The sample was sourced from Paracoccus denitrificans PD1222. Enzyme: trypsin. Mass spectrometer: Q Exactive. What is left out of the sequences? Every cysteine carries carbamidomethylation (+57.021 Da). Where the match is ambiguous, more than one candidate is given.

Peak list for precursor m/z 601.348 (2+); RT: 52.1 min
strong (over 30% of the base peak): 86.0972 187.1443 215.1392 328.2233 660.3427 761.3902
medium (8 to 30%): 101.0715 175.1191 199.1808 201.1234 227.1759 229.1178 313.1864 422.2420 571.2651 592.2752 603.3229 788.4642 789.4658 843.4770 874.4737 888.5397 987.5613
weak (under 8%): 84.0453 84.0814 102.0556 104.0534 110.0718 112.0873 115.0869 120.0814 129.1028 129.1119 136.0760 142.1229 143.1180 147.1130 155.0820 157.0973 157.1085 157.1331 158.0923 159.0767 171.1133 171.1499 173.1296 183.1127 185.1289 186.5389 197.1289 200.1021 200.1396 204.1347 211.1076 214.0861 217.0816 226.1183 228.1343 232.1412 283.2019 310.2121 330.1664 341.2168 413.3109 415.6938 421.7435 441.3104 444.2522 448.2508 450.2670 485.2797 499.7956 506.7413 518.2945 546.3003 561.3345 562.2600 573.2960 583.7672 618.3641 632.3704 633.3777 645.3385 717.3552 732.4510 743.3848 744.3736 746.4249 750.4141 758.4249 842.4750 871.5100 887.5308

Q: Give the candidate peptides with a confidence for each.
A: TILITGGGSGIGR
Conf.: confident, 99%
Alternatives: none

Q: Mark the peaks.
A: 215.1392 -> b2, 187.1443 -> a2, 761.3902 -> y9, 86.0972 -> imm L/I, 328.2233 -> b3, 660.3427 -> y8, 874.4737 -> y10, 987.5613 -> y11, 199.1808 -> IL-CO internal, 175.1191 -> y1, 603.3229 -> y7, 227.1759 -> IL internal, 228.1343 -> GIG internal, 546.3003 -> y6, 310.2121 -> b3-H2O, 232.1412 -> y2, 112.0873 -> imm R-NH3, 143.1180 -> GI-CO internal, 157.1085 -> y1-H2O, 159.0767 -> TG internal, 441.3104 -> b4, 485.2797 -> y11-H2O++, 197.1289 -> b2-H2O, 743.3848 -> y9-H2O, 413.3109 -> a4, 129.1119 -> imm R, 158.0923 -> y1-NH3, 171.1133 -> GI internal